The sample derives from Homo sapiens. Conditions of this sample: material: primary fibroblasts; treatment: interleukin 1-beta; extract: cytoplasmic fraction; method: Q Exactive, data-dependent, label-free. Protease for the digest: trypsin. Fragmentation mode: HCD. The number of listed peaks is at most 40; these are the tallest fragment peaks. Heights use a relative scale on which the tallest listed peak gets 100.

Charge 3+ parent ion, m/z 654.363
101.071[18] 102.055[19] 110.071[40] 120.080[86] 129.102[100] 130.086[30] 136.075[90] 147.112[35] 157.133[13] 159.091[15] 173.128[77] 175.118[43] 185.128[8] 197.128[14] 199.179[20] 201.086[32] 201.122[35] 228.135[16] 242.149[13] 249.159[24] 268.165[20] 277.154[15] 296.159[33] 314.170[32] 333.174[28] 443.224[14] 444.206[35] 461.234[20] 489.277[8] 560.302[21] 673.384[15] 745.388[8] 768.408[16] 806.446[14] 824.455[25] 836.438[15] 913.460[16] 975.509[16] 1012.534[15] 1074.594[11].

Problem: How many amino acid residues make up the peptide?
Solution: Residue count: 17.

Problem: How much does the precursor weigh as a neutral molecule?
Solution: By the relation M = (m/z − 1.00728) × 3, M is 1960.067 Da.

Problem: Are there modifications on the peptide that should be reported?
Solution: Modified: yes (acetylation on the N-terminus).

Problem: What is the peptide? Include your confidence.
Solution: (+42.01)-ASLLQSDRVLYLVQGEK (confidence 99%)

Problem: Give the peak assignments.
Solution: 147.11 y1, 333.17 y3, 461.23 y4, 560.30 y5, 673.38 y6, 824.46 y14²⁺, 201.09 b2, 314.17 b3, 1012.53 b9, 129.10 y1-H2O, 130.09 y1-NH3, 443.22 y4-H2O, 444.21 y4-NH3, 296.16 b3-H2O, 173.13 internal-SL-CO, 201.12 internal-SL, 228.14 internal-VQ, 242.15 internal-LQ, 249.16 internal-LY-CO, 277.15 internal-LY, 101.07 Imm-Q, 102.06 Imm-E, 136.08 Imm-Y

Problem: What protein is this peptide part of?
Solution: Dynactin subunit 4 (DCTN4, Q9UJW0), residues 2 to 18.

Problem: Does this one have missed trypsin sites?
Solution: missed=1; after R8.